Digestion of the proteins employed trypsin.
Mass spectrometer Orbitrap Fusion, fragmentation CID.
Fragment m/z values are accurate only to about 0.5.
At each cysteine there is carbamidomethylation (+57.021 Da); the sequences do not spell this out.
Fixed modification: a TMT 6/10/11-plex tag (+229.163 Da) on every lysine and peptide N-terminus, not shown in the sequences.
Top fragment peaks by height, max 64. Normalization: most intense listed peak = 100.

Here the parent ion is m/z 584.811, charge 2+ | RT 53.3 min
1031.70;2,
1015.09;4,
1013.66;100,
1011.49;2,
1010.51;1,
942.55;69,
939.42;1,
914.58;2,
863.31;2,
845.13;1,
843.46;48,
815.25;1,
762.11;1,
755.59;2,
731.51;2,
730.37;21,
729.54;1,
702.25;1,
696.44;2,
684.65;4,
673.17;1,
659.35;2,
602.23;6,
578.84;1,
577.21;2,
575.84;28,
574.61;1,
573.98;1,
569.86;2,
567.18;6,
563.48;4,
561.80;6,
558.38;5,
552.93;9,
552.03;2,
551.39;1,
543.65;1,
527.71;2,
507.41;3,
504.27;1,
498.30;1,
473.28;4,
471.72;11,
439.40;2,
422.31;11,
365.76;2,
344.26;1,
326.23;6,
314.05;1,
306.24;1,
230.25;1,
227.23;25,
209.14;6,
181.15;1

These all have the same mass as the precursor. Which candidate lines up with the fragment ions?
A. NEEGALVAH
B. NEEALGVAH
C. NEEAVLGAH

A, that is, NEEGALVAH.

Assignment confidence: confident, 99%
Ion assignments: y2 at 227.23, y3 at 326.23, y4 at 439.40, y7 at 696.44, b2 at 473.28, b3 at 602.23, b4 at 659.35, b5 at 730.37, b6 at 843.46, b7 at 942.55, b8 at 1013.66, y2-H2O at 209.14, prec-H2O++ at 575.84, b5 isotope at 731.51